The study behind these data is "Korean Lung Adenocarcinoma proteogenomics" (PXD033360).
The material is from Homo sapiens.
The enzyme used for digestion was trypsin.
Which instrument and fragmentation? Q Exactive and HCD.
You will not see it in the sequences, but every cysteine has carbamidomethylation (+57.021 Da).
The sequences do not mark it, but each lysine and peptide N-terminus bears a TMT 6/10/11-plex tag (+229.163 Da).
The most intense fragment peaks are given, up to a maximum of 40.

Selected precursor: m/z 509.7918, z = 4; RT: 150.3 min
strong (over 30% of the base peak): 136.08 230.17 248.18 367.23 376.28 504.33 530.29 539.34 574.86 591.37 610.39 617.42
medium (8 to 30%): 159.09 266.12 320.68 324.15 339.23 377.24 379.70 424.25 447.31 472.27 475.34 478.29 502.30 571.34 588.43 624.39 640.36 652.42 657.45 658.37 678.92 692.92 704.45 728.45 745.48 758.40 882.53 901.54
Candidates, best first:
1) HYLDPLWHQLGAK - almost certain
Mods: only the fixed ones | Monoisotopic mass: 2035.1409 Da | Error: -1.4 ppm | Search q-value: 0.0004 | From protein: DNA repair endonuclease XPF (ERCC4, Q92889) | Precursor neutral mass: 2035.138 Da
Annotation:
mz,ion
136.08,immonium Y
159.09,immonium W
230.17,cleaved tag
266.12,int(HQ)
324.15,int(WH)
339.23,a1
367.23,b1
376.28,y1
379.70,b4^2
447.31,y2
502.30,a2
504.33,y3
530.29,b2
617.42,y4
728.45,y5-NH3
745.48,y5
758.40,b4
882.53,y6